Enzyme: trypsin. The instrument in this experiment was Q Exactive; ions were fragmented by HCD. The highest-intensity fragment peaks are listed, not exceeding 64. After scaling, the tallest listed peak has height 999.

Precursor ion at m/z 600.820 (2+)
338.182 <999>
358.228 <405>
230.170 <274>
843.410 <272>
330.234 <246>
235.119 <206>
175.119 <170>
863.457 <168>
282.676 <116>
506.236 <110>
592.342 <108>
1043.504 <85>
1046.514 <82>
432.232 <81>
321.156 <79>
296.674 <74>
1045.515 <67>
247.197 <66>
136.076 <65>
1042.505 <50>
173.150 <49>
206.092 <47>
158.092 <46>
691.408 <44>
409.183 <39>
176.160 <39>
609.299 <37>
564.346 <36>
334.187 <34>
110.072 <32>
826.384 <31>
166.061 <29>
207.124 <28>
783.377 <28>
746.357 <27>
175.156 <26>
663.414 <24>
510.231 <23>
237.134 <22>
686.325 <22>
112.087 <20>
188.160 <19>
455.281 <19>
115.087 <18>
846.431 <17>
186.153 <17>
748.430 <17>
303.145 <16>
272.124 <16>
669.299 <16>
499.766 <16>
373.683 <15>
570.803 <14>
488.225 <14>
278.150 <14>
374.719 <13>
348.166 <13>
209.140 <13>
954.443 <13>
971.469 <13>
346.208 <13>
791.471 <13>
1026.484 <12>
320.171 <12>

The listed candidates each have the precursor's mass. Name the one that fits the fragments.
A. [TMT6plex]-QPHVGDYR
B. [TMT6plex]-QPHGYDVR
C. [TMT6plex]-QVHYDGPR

Pick A, [TMT6plex]-QPHVGDYR. b and y ions that find a matching peak: 16 for A, 8 for B and 3 for C.

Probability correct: 0.99
Explained peaks: 110.07 immonium H; 112.09 immonium R-NH3; 136.08 immonium Y; 158.09 y1-NH3; 175.12 y1; 207.12 internal PH-CO; 209.14 internal HV-CO; 230.17 whole tag; 235.12 internal PH; 237.13 internal HV; 272.12 internal VGD; 320.17 y2-H2O; 321.16 y2-NH3; 330.23 a1; 334.19 internal PHV; 338.18 y2; 346.21 b4(2+); 358.23 b1; 373.68 y6(2+); 374.72 b5(2+); 409.18 internal HVGD; 432.23 b6(2+); 455.28 b2; 506.24 internal PHVGD; 510.23 y4; 564.35 a3; 592.34 b3; 609.30 y5; 663.41 a4; 669.30 internal PHVGDY; 691.41 b4; 746.36 y6; 748.43 b5; 826.38 y7-NH3; 843.41 y7; 846.43 b6-NH3; 863.46 b6